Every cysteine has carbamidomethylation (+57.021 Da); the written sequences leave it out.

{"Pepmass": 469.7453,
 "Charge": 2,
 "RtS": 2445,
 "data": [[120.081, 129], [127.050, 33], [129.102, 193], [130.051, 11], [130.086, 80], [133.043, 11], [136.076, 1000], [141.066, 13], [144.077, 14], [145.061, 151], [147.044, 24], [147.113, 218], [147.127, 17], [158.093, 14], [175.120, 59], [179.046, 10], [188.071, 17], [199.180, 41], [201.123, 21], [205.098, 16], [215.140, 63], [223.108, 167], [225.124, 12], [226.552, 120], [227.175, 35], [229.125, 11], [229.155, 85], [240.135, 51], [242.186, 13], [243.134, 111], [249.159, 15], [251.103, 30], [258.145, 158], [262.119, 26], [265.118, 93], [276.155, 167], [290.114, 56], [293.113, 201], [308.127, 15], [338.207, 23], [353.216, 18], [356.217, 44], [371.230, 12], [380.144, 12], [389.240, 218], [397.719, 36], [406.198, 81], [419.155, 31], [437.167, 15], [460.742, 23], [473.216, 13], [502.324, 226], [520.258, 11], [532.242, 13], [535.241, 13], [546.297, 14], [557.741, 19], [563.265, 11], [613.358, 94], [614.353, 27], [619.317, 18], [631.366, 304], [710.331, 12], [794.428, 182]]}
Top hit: GSYEILEK
ID confidence: high
Mods: none; Elemental formula: C42H67N9O15; Monoisotopic mass: 937.4757 Da; Precursor mass error: +0.4 ppm; Explained intensity: 83%; Backbone bonds with an ion: 6 of 7; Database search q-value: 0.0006; Protein: 4Fe-4S dicluster domain-containing protein (CBS1_01710, A0ABX5QQC3); Neutral mass: 937.476 Da
Peak assignments: 127.050 [b2-H2O]; 129.102 [y1-H2O]; 130.086 [y1-NH3]; 136.076 [imm. Y]; 145.061 [b2]; 147.113 [y1]; 199.180 [IL-CO internal]; 215.140 [EI-CO internal]; 223.108 [SY-CO internal]; 225.124 [EI-H2O internal]; 227.175 [IL internal]; 243.134 [EI internal]; 251.103 [SY internal]; 258.145 [y2-H2O]; 265.118 [YE-CO internal]; 276.155 [y2]; 290.114 [b3-H2O]; 293.113 [YE internal]; 308.127 [b3]; 338.207 [EIL-H2O internal]; 356.217 [EIL internal]; 371.230 [y3-H2O]; 380.144 [SYE internal]; 389.240 [y3]; 397.719 [y6++]; 406.198 [YEI internal]; 419.155 [b4-H2O]; 437.167 [b4]; 460.742 [precursor-H2O++]; 502.324 [y4]; 532.242 [b5-H2O]; 613.358 [y5-H2O]; 631.366 [y5]; 794.428 [y6]

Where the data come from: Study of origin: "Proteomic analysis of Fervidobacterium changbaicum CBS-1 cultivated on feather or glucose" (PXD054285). Organism of origin: Fervidobacterium changbaicum. Recorded for this sample: strain: CBS-1; genome: CP026721. The proteins had been digested by trypsin. Instrument used: Orbitrap Exploris 480.